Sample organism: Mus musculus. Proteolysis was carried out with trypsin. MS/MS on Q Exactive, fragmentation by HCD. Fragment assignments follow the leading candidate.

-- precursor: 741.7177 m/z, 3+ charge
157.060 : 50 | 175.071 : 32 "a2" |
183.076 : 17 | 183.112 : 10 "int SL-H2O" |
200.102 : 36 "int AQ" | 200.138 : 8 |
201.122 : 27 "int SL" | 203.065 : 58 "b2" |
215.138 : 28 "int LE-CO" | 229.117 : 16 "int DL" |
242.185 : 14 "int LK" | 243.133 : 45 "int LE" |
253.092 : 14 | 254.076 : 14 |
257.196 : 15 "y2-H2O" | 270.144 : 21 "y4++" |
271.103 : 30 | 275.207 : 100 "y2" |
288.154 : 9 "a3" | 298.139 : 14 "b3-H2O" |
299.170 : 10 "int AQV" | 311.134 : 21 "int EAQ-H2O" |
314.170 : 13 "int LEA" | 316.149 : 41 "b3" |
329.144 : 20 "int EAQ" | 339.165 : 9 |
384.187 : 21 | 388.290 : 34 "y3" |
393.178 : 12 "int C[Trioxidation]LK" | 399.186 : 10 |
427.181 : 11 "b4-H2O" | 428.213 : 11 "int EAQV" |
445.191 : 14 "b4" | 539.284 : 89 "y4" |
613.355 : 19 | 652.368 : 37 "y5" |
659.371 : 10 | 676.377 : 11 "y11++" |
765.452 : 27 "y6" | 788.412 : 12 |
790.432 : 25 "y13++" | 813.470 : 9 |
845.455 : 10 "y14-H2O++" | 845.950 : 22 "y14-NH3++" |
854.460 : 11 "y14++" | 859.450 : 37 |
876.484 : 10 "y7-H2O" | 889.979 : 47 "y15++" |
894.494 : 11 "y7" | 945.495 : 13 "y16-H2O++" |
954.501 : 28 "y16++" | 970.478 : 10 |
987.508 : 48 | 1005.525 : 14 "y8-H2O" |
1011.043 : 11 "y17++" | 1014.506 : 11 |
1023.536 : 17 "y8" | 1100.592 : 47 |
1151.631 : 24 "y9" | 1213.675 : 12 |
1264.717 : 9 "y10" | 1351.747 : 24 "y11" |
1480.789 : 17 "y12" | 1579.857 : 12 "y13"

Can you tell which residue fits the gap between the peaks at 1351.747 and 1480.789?
The distance between the peaks is 129.042, which fits the residue mass of glutamate (E), 129.043.

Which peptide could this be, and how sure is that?
SDLEAQVESLKEELLC[Trioxidation]LKK (probable, 90%)

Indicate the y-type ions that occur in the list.
y2, y3, y4, y5, y6, y7, y8, y9, y10, y11, y12, y13, y14, y15, y16 and y17.